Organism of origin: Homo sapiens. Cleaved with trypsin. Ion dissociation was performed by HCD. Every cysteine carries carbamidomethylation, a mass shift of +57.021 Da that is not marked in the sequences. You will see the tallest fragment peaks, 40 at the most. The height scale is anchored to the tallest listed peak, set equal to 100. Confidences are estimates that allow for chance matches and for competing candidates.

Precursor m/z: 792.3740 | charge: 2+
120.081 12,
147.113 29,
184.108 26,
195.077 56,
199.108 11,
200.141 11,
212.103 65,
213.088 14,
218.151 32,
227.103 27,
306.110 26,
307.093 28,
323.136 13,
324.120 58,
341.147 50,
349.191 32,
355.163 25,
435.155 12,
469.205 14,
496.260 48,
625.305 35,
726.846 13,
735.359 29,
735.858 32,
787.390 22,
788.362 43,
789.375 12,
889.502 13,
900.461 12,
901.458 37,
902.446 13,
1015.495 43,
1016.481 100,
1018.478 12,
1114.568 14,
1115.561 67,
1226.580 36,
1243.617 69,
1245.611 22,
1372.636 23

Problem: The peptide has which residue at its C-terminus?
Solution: Lysine (K).

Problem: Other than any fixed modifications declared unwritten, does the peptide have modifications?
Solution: Yes: deamidation on Q9.

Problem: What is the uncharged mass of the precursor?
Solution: That works out to 1582.733 Da: (m/z − 1.00728) × 2.

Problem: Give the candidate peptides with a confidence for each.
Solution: NPEQVDLYQ[Deamidated]FMAK (secure)

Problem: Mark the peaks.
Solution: imm. F = 120.08 | y1+ = 147.11 | a2+ = 184.11 | b2-NH3+ = 195.08 | int PE-CO = 199.11 | y2-H2O+ = 200.14 | b2+ = 212.10 | y2+ = 218.15 | int PE = 227.10 | b3-H2O+ = 323.14 | b3-NH3+ = 324.12 | b3+ = 341.15 | y3+ = 349.19 | int PEQ = 355.16 | b4+ = 469.21 | y4+ = 496.26 | y5+ = 625.31 | y12-NH3++ = 726.85 | y12++ = 735.36 | y12++ iso1 = 735.86 | y6+ = 788.36 | y7+ = 901.46 | y8+ = 1016.48 | y9+ = 1115.56 | y10-NH3+ = 1226.58 | y10+ = 1243.62 | y11+ = 1372.64

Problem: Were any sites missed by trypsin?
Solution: The peptide contains none.

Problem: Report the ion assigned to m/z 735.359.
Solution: What appears at m/z 735.359 is y12++, namely the last 12 residues (PEQVDLYQFMAK), charge 2+.